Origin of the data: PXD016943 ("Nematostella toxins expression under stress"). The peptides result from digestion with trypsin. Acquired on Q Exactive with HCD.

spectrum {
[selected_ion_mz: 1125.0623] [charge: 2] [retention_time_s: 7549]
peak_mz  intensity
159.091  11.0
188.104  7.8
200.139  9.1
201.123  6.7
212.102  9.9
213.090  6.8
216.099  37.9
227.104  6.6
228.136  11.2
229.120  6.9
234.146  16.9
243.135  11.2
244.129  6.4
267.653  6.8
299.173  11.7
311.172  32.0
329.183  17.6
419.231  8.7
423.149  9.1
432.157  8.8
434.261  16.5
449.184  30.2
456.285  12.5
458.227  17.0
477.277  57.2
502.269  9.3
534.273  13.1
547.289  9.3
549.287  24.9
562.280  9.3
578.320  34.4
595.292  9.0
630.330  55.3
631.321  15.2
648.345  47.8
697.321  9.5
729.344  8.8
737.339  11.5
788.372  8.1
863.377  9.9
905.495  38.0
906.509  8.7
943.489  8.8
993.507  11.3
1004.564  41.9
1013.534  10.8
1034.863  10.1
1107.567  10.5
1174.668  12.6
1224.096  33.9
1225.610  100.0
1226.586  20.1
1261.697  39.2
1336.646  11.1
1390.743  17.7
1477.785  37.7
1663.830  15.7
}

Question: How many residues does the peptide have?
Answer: 22 residues long.

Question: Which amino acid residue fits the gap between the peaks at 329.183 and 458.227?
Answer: Delta = 129.044; match: glutamate (E) (residue mass 129.043).

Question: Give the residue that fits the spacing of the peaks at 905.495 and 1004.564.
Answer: Observed difference: 99.069. Matching residue: valine (V). Residue mass: 99.068.

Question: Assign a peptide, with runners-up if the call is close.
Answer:
* NTIEQDASESGIVSGLVDSISK [very likely]

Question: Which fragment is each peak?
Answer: 188.10 = a2; 201.12 = SI internal; 216.10 = b2; 234.15 = y2; 243.14 = IE internal; 244.13 = VSG internal; 311.17 = b3-H2O; 329.18 = b3; 434.26 = y4; 458.23 = b4; 549.29 = y5; 631.32 = y6-NH3; 648.35 = y6; 905.50 = y9; 1004.56 = y10; 1174.67 = y12; 1261.70 = y13; 1390.74 = y14; 1477.79 = y15; 1663.83 = y17

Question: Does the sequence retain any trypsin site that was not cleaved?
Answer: No missed cleavages.

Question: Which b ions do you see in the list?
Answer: b2, b3 and b4.

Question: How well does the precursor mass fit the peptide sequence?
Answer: The error is +1.3 ppm, given a calculated m/z of 1125.0608.